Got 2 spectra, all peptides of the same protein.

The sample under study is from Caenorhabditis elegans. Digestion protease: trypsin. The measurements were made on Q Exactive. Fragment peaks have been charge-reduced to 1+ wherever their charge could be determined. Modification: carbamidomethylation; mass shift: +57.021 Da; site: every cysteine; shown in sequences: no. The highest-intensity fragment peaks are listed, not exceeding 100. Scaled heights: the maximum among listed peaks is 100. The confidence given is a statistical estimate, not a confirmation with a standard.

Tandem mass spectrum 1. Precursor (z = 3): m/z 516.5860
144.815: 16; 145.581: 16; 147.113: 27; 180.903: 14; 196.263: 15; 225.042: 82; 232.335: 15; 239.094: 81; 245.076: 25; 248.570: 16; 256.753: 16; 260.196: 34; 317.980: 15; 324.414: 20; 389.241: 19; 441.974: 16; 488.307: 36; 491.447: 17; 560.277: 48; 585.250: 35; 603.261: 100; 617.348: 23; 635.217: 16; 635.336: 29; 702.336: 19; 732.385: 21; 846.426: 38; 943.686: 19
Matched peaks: y1 (147.113), internal DE (245.076), y2 (260.196), y3 (389.241), y4 (488.307), b5-H2O (585.250), b5 (603.261), y5 (617.348), b6 (702.336), y6 (732.385), y7 (846.426)
Call: KEEESVNDEVELK, 0.99

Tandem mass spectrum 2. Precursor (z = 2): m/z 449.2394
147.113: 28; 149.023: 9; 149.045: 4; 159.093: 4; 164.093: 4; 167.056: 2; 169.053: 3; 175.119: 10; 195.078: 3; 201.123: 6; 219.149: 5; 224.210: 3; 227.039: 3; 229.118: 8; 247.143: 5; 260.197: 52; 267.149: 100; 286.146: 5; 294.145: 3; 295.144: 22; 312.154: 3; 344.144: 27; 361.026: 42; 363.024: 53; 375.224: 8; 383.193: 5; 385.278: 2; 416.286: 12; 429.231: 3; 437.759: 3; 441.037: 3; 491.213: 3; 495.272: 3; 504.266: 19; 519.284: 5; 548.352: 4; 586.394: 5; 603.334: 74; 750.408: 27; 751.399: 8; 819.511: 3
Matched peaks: y1 (147.113), internal VE-CO (201.123), internal FV-CO (219.149), internal VE (229.118), internal FV (247.143), y2 (260.197), a2 (267.149), b2 (295.144), internal VED (344.144), y3 (375.224), internal FVED (491.213), y4 (504.266), y5 (603.334), y6 (750.408)
Call: FFVEDLK, 0.99

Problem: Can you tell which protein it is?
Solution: WW domain-containing protein ZK1098.1 (prp-40, P34600).

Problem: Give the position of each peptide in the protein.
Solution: KEEESVNDEVELK (212-224), FFVEDLK (498-504).

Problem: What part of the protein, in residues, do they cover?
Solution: 20 of 724 residues; coverage 3%.